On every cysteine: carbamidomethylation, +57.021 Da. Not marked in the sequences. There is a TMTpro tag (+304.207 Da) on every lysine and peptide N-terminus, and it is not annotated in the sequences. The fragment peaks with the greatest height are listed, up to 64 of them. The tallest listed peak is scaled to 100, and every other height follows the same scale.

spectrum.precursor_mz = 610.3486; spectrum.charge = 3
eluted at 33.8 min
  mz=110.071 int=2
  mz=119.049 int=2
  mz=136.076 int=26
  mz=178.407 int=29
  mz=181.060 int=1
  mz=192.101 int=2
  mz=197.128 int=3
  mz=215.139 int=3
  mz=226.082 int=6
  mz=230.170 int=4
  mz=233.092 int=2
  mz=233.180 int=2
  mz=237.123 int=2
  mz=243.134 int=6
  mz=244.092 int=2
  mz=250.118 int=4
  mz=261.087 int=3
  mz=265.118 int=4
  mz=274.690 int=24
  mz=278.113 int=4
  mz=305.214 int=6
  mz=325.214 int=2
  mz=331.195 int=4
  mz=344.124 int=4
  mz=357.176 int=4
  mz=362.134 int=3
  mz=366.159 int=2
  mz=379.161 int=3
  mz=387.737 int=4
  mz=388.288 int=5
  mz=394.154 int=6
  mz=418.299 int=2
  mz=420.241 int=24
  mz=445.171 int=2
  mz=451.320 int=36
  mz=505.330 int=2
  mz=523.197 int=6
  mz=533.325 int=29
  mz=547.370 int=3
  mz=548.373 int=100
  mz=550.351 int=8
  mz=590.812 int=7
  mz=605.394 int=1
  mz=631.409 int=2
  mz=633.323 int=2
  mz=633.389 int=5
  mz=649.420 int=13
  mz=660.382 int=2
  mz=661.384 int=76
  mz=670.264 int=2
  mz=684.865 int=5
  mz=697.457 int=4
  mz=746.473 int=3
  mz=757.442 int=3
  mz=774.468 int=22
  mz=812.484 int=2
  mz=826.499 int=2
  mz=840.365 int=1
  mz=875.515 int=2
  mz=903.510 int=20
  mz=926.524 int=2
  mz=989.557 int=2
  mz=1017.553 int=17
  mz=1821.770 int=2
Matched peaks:
* 451.320 = y1
* 548.373 = y2
* 274.690 = y2(2+)
* 649.420 = y3
* 325.214 = y3(2+)
* 812.484 = y4
* 926.524 = y5
* 420.241 = b1
* 533.325 = b2
* 661.384 = b3
* 774.468 = b4
* 903.510 = b5
* 1017.553 = b6
* 631.409 = y3-H2O
* 757.442 = b4-NH3
* 505.330 = a2
* 633.389 = a3
* 746.473 = a4
* 875.515 = a5
* 989.557 = a6
* 215.139 = internal LE-CO
* 226.082 = internal EN-H2O
* 237.123 = internal YT-CO
* 243.134 = internal LE
* 244.092 = internal EN
* 250.118 = internal NY-CO
* 265.118 = internal YT
* 278.113 = internal NY
* 357.176 = internal LEN
* 379.161 = internal NYT
* 136.076 = Y immonium
* 305.214 = whole tag
Assignment: DIQLENYTPK
ID confidence: 99%
Monoisotopic mass: 1828.0228 Da
Precursor mass error: +0.7 ppm
Explained intensity: 78%
Bonds covered: 9 of 9

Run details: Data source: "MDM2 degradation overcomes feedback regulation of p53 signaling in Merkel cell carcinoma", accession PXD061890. Species of origin: Homo sapiens. Digestion enzyme: trypsin. Instrument = Orbitrap Fusion Lumos; fragmentation = HCD.